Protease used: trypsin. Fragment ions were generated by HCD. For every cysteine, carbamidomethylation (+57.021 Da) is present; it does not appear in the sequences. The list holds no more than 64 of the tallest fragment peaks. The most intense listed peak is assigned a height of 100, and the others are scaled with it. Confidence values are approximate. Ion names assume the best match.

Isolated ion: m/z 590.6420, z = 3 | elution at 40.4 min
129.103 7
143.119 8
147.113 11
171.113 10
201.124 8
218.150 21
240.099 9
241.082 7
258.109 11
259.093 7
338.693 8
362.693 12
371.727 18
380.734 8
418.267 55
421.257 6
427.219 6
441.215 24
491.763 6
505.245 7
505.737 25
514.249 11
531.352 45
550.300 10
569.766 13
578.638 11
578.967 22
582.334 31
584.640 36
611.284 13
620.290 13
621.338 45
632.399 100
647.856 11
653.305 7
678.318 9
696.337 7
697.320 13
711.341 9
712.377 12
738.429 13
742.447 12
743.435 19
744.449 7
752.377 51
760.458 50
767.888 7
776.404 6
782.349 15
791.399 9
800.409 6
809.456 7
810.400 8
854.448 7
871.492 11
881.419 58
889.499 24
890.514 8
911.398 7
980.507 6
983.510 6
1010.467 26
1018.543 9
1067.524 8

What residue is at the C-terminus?
Lysine, K.

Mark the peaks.
y1-H2O 129.10
a2 143.12
y1 147.11
b2 171.11
y2-NH3 201.12
y2 218.15
internal EQ[Deamidated]-H2O 241.08
internal Q[Deamidated]Q 258.11
internal EQ[Deamidated] 259.09
y7-H2O^2 371.73
y7^2 380.73
y4 418.27
b4 421.26
b8^2 441.22
b9^2 505.74
y5 531.35
b5 550.30
b10^2 569.77
p-H2O^3 584.64
b11-H2O^2 611.28
b11^2 620.29
b6 621.34
y6 632.40
b13-H2O^2 711.34
y7-H2O 742.45
y7-NH3 743.44
b7 752.38
y7 760.46
b14-H2O^2 767.89
y14-H2O^2 791.40
y14^2 800.41
y8-H2O 871.49
b8 881.42
y8 889.50
b9 1010.47
y9 1018.54

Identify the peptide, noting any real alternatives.
VAIHEAMEQ[Deamidated]QTISIAK
Chance of being right: 0.99